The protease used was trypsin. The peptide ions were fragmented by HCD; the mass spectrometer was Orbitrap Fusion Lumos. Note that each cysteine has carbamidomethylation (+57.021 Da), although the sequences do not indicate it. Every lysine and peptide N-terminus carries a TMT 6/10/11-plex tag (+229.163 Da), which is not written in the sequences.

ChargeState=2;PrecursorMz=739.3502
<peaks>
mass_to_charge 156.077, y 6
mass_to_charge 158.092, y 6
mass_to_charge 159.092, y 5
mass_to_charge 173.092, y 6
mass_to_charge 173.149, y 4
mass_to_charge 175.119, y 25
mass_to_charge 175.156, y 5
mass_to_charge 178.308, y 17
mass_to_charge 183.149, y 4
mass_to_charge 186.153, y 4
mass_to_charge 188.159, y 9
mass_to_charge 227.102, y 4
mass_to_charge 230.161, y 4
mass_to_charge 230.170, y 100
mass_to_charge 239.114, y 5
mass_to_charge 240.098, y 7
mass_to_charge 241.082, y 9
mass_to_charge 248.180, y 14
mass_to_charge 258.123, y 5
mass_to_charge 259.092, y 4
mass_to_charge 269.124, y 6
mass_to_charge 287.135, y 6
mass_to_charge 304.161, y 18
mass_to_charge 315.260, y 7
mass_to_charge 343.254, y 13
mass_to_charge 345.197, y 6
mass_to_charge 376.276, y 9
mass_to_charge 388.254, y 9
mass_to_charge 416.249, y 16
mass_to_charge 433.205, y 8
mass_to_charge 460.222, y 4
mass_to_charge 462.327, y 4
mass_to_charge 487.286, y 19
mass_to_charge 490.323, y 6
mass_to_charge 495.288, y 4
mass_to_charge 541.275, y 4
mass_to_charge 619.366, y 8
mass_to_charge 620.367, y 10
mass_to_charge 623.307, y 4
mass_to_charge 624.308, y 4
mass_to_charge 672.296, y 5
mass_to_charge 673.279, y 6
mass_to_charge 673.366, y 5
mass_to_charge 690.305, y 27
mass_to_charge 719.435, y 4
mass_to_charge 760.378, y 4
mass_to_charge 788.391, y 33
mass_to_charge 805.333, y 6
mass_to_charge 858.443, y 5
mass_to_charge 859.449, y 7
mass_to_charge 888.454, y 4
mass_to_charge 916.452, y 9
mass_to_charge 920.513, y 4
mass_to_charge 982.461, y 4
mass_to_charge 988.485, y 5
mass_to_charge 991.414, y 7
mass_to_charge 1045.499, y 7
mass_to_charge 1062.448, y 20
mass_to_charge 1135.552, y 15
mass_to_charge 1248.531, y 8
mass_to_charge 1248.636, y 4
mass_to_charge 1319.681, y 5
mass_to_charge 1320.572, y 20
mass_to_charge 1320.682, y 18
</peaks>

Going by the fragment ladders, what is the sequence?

From precursor m/z 739.3502 and charge 2+, the neutral mass comes to 1476.686 Da.

From a start of water plus a proton (19.018), the y ions read from the C-terminal end:
y1 175.119: +156.101 = R
y2 304.161: +129.042 = E
y3 433.205: +129.044 = E
y5 690.305: +257.100 = perhaps A + W, or C(+57.02) + P, or E + Q (order unknown)
y6 805.333: +115.028 = D
y7 991.414: +186.081 = W
y8 1062.448: +71.034 = A
Final y -> MH+: 415.25 = W with the terminal +229.16

With a proton (1.007) as the starting point, the b ladder from the N-terminus reads:
b1 416.249: +415.242 = W with the terminal +229.16
b2 487.286: +71.037 = A
b3 673.366: +186.080 = W
b4 788.391: +115.025 = D
b5 916.452: +128.061 = Q
b6 1045.499: +129.047 = E
The whole peptide (MH+ - H2O) lies 414.18 above the last b ion, matching a stretch that the mass alone does not identify

Peptide matched to the spectrum: WAWDQEEER, computed mass 1476.684 Da.

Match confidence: confident
Peak assignments:
whole tag 230.170
b4 788.391
y5 690.305
y1 175.119
y8 1062.448
b2 487.286
y2 304.161
b1 416.249
b5 916.452
a1 388.254
y3 433.205
y7 991.414
b6 1045.499
y1-17 158.092
y6 805.333
y5-17 673.279
y2-17 287.135
imm W 159.092
y5-18 672.296
b3 673.366
a5 888.454